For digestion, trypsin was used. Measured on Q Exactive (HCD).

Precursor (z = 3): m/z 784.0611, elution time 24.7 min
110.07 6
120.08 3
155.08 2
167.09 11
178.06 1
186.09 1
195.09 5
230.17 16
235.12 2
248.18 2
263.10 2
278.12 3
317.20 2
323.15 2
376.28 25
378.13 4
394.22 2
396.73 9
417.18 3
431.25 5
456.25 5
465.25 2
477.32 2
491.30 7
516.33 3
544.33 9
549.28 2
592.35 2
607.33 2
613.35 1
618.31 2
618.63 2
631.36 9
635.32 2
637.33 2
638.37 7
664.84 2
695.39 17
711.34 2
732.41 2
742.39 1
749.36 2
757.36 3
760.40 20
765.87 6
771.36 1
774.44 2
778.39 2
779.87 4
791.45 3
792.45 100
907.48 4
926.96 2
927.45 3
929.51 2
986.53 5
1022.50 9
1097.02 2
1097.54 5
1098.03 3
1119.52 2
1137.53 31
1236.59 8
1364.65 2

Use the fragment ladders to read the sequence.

With m/z 784.0611 and charge 3+, the precursor has a neutral mass of 2349.161 Da.

y fragments, read from the C-terminus, starting with one water and one proton (19.018):
y1 376.28: +357.26 = K(+229.16)
y2 491.30: +115.02 = D
y3 638.37: +147.07 = F
y4 695.39: +57.02 = G
y5 792.45: +97.06 = P
y6 929.51: +137.06 = H
y7 986.53: +57.02 = G
Subtracting the last y ion from MH+: 1363.64 = unidentified residues

Start at 1.007 (a proton) and follow the b series from the N-terminus:
b1 317.20: +316.19 = S with the terminal +229.16
b2 431.25: +114.05 = N
b3 544.33: +113.08 = L/I
b4 631.36: +87.03 = S
b5 760.40: +129.04 = E
b6 907.48: +147.08 = F
b7 1022.50: +115.02 = D
b8 1137.53: +115.03 = D
b9 1236.59: +99.06 = V
b10 1364.65: +128.06 = Q

The assignment is [+229.1629]-SNLSEFDDVQGHPGFDK[+229.1629], and calculation gives its mass as 2349.164 Da. These steps cannot tell L from I.

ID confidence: confident
Explained peaks:
792.45	y5
1137.53	b8
376.28	y1
760.40	b5
695.39	y4
230.17	whole tag
167.09	internal-GH-CO
1022.50	b7
396.73	y5++
544.33	b3
631.36	b4
1236.59	b9
491.30	y2
638.37	y3
110.07	imm. H
431.25	b2
986.53	y7
456.25	y6-H2O++
195.09	internal-GH
907.48	b6
378.13	internal-FDD
779.87	b12++
120.08	imm. F
516.33	a3
417.18	internal-PGFD
774.44	y5-H2O
155.08	internal-PG
235.12	internal-HP
465.25	y6++
317.20	b1
778.39	precursor-NH3+++
732.41	a5
323.15	internal-QGH
1364.65	b10
1119.52	b8-H2O
607.33	y9++
929.51	y6
549.28	y8-NH3++
263.10	internal-FD
664.84	y10++
613.35	b4-H2O
771.36	b12-NH3++
742.39	b5-H2O
186.09	internal-QG